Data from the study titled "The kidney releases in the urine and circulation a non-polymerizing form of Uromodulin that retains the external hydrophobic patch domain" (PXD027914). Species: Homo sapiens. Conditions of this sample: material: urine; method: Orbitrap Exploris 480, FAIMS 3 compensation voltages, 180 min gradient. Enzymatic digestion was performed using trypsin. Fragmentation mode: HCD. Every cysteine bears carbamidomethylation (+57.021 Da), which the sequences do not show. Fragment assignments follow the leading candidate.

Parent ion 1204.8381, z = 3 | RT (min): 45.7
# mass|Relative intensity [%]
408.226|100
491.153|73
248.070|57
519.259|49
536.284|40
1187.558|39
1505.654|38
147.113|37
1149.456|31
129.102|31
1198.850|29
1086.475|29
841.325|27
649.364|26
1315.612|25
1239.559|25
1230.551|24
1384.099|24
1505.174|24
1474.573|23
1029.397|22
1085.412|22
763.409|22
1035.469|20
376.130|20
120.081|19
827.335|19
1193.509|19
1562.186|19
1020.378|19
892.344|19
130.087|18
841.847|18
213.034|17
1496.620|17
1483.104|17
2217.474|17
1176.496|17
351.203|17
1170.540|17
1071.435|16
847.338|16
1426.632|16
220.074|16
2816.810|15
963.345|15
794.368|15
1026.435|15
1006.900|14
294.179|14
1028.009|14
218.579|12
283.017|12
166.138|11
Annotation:
* 147.113 = y(1)
* 294.179 = y(2)
* 351.203 = y(3)
* 408.226 = y(4)
* 536.284 = y(5)
* 649.364 = y(6)
* 763.409 = y(7)
* 1187.558 = y(10)
* 1315.612 = y(11)
* 1170.540 = y(19)²⁺
* 248.070 = b(2)
* 376.130 = b(3)
* 491.153 = b(4)
* 847.338 = b(7)
* 841.325 = b(13)²⁺
* 1085.412 = b(17)²⁺
* 1149.456 = b(18)²⁺
* 129.102 = y(1)-H2O
* 130.087 = y(1)-NH3
* 519.259 = y(5)-NH3
* 1426.632 = y(12)-NH3
* 1230.551 = y(20)-NH3²⁺
* 1496.620 = y(24)-NH3²⁺
* 963.345 = b(15)-NH3²⁺
* 1020.378 = b(16)-NH3²⁺
* 220.074 = a(2)
* 1198.850 = parent-H2O³⁺
* 120.081 = imm(F)
Leading candidate: SCQDINECEHRN[Deamidated]HTCNLQQTCYNLQGGFK
Reliability: 70%
Other contenders: SCQDIN[Deamidated]ECEHRNHTCNLQQTCYNLQGGFK (15%); SCQDINECEHR[Deamidated]NHTCNLQQTCYNLQGGFK (10%)
From protein: Fibulin-5 (FBLN5, Q9UBX5); Residues: 285-313; Measured neutral mass: 3611.492 Da